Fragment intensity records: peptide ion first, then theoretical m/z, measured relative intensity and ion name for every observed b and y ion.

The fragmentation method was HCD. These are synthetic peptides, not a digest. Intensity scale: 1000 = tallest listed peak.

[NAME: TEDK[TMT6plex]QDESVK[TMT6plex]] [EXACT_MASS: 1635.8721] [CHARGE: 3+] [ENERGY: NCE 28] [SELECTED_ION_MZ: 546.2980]
Product m/z,Intensity,label
231.098,350,b2
238.176,20,y2 2+
281.692,20,y3 2+
346.124,120,b3
346.213,10,y4 2+
352.195,150,b4 2+
376.276,850,y1
403.727,20,y5 2+
416.224,190,b5 2+
467.756,80,y6 2+
473.738,470,b6 2+
475.344,530,y2
538.259,270,b7 2+
562.376,1000,y3
581.775,160,b8 2+
631.309,30,b9 2+
646.385,190,y7 2+
691.419,420,y4
703.382,240,b4
703.898,560,y8 2+
768.419,20,y9 2+
806.446,370,y5
831.441,50,b5
934.504,40,y6
946.468,40,b6
1162.542,10,b8

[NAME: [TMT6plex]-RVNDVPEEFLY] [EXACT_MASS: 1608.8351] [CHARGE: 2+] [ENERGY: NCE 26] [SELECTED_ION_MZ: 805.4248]
Product m/z,Intensity,label
182.081,40,y1
295.165,90,y2
386.271,10,b1
407.243,30,b5 2+
442.234,10,y3
455.769,20,b6 2+
520.290,90,b7 2+
584.812,510,b8 2+
599.383,10,b3
658.346,1000,b9 2+
714.410,320,b4
714.888,880,b10 2+
797.372,170,y6
813.478,290,b5
896.440,70,y7
1039.573,40,b7
1168.616,150,b8
1315.684,150,b9
1428.768,30,b10

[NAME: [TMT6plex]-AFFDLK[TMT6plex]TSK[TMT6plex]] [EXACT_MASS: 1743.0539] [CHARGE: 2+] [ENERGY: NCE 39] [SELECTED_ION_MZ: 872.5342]
Product m/z,Intensity,label
301.207,680,b1
376.276,240,y1
448.276,350,b2
461.310,30,y4 2+
463.308,210,y2
517.852,160,y5 2+
564.355,280,y3
590.860,30,b6 2+
595.344,140,b3
710.371,1000,b4
722.434,20,y8 2+
823.455,140,b5
921.613,120,y4
1034.697,170,y5
1149.724,80,y6
1180.713,100,b6
1281.761,20,b7
1296.793,60,y7
1443.861,50,y8

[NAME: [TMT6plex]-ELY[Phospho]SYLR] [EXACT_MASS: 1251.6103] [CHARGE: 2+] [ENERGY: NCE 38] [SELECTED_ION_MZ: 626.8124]
Product m/z,Intensity,label
175.119,1000,y1
288.203,190,y2
359.213,320,b1
451.266,50,y3
472.297,190,b2
538.298,60,y4
715.327,160,b3
781.328,60,y5
802.359,320,b4
894.412,170,y6
965.422,270,b5
1078.506,150,b6

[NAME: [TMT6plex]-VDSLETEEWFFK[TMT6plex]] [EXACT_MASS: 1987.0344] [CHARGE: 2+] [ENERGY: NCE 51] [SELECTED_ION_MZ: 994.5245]
Product m/z,Intensity,label
329.239,280,b1
376.276,160,y1
444.266,1000,b2
523.344,70,y2
531.298,490,b3
644.382,180,b4
670.413,30,y3
773.424,230,b5
874.472,70,b6
1003.515,40,b7
1132.557,10,b8

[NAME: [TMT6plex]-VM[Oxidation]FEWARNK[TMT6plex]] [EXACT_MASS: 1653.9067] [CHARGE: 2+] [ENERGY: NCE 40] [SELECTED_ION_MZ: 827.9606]
Product m/z,Intensity,label
329.239,1000,b1
359.232,40,y4 2+
376.276,430,y1
452.272,200,y5 2+
476.274,80,b2
490.319,450,y2
516.793,50,y6 2+
583.305,30,b7 2+
590.327,140,y7 2+
623.342,30,b3
646.420,100,y3
717.457,150,y4
752.385,70,b4
903.536,500,y5
1032.579,200,y6
1179.647,350,y7
1279.646,30,b8
1326.683,20,y8

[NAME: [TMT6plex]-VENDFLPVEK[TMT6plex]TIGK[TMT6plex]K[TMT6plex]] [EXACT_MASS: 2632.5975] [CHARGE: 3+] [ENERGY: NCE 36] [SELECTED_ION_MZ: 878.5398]
Product m/z,Intensity,label
329.239,360,b1
376.276,1000,y1
395.781,50,y3 2+
452.323,40,y4 2+
458.281,270,b2
502.847,30,y5 2+
572.324,90,b3
681.476,250,y6 2+
687.351,830,b4
733.534,100,y2
745.997,110,y7 2+
790.555,330,y3
815.466,150,b10 2+
834.419,430,b5
844.058,650,y9 2+
865.990,90,b11 2+
900.600,130,y10 2+
903.639,100,y4
922.532,60,b12 2+
947.504,410,b6
974.134,220,y11 2+
1004.687,170,y5
1031.648,40,y12 2+
1088.669,50,y13 2+
1129.672,40,b14 2+
1143.625,40,b8
1153.190,100,y14 2+

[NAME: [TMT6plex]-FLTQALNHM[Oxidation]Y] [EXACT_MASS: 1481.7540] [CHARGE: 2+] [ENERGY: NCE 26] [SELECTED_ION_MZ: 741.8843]
Product m/z,Intensity,label
329.117,170,y2
377.239,50,b1
466.175,260,y3
490.323,60,b2
577.830,820,b8 2+
580.218,130,y4
591.370,50,b3
651.347,1000,b9 2+
693.302,40,y5
719.429,120,b4
764.340,30,y6
790.466,220,b5
903.550,260,b6
993.446,20,y8
1017.593,470,b7
1106.530,20,y9
1154.652,120,b8

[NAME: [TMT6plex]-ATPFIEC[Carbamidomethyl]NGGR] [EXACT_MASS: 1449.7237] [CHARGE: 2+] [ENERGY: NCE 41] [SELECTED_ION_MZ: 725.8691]
Product m/z,Intensity,label
175.119,910,y1
232.140,100,y2
289.162,150,y3
301.207,1000,b1
402.255,680,b2
403.205,110,y4
563.235,480,y5
646.376,700,b4
692.278,150,y6
759.460,230,b5
805.362,160,y7
888.503,160,b6
952.431,100,y8
1049.483,530,y9
1150.531,100,y10

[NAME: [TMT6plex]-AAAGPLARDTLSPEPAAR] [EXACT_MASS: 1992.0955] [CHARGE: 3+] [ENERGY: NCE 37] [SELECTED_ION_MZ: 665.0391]
Product m/z,Intensity,label
175.119,510,y1
246.156,50,y2
301.207,190,b1
317.193,20,y3
320.674,40,y6 2+
364.190,10,y7 2+
372.244,170,b2
414.246,1000,y4
443.282,150,b3
469.293,90,b8 2+
500.303,530,b4
526.806,210,b9 2+
543.289,30,y5
577.330,100,b10 2+
597.356,30,b5
606.820,20,y11 2+
633.872,120,b11 2+
640.341,360,y6
642.339,30,y12 2+
677.388,340,b12 2+
710.440,230,b6
725.914,40,b13 2+
727.373,300,y7
747.407,40,y14 2+
775.918,130,y15 2+
781.477,120,b7
790.436,950,b14 2+
811.436,130,y16 2+
838.962,60,b15 2+
840.457,150,y8
846.955,190,y17 2+
874.481,170,b16 2+
909.999,150,b17 2+
941.505,260,y9
1052.605,10,b9
1056.532,200,y10
1153.653,20,b10
1353.769,30,b12
1396.754,40,y13
1579.864,20,b14